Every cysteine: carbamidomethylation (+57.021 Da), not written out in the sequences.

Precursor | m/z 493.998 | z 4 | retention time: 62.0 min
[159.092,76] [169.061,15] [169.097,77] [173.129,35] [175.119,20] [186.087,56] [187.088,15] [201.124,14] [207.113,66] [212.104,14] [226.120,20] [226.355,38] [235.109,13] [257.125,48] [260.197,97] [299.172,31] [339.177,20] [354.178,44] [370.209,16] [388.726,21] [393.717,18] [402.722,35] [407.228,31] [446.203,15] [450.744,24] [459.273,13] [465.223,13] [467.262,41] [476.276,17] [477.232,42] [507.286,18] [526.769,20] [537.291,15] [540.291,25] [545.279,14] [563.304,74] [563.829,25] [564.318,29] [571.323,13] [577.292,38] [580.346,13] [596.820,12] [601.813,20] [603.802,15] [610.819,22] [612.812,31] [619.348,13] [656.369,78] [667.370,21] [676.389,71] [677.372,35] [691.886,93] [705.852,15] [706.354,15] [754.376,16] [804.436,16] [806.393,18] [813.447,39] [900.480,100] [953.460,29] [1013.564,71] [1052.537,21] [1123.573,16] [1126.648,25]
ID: SFQTVWATVFEHHVER
How sure: almost certain
Chemical formula: C91H129N25O25 | Calculated monoisotopic mass: 1971.9591 Da | Share of listed intensity explained: 23% | Bond coverage: 10 of 15 | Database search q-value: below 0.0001 | Protein match: Uncharacterized protein KIAA1671 (KIAA1671, Q9BY89) | Residues: 606-621 | Organism: Homo sapiens | Order taken from the database: S1-F2, Q3-V5, H13-E15
Labelled peaks: 175.119 is y1, 540.291 is y4, 339.177 is y5++, 806.393 is y6, 953.460 is y7, 477.232 is y7++, 1052.537 is y8, 526.769 is y8++, 577.292 is y9++, 612.812 is y10++, 705.852 is y11++, 235.109 is b2, 603.802 is y10-H2O++, 446.203 is b4-H2O, 207.113 is a2, 159.092 is immonium W, 706.354 is y11++ isotope

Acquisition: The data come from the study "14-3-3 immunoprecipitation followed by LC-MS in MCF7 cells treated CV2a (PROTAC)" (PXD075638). The biological source of the sample is Homo sapiens. Experimental condition: strain: MCF7; material: cells; extract: pan-14-3-3 immunoprecipitation. Cleaved with trypsin. The spectra come from Orbitrap Exploris 480, and fragmentation was by HCD.